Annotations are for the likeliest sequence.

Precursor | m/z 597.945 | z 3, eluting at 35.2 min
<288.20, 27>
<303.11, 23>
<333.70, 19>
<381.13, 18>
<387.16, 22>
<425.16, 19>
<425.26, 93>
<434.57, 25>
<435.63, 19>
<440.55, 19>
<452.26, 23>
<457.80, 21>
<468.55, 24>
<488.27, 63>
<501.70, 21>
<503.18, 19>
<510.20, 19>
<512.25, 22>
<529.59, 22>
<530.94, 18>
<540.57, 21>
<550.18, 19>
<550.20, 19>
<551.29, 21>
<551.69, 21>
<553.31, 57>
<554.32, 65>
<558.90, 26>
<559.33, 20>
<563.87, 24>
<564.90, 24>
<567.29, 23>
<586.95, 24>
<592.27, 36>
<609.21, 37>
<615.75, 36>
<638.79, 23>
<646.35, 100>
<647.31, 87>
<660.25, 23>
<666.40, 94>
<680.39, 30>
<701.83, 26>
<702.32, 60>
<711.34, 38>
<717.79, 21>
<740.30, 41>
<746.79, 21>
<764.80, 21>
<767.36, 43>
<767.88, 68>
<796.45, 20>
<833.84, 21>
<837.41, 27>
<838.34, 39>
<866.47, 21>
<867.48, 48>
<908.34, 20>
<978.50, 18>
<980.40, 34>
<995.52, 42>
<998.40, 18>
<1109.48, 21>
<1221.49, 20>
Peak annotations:
288.20	y2
333.70	y5^2
425.26	y3
553.31	y4
592.27	parent-NH3^3
660.25	b5
666.40	y5
701.83	y11-H2O^2
702.32	y11-NH3^2
767.36	y12^2
866.47	y7
908.34	b7-H2O
978.50	y8-NH3
995.52	y8
1221.49	b10-H2O
Candidate sequences:
  EELQC(cam)HEAELQHLR (0.90)
Molecular formula: C74H118N24O26S; Monoisotopic mass: 1790.8370 Da; Intensity explained: 29%; Bond coverage: 8 of 13; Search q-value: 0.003; Observed mass: 1790.813 Da; Order not shown by the fragments: L3-C5, A8-E9, L13-R14

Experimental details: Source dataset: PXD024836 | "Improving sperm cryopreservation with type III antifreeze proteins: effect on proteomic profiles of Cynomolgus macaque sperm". The proteins were cleaved with trypsin. The instrument was timsTOF Pro.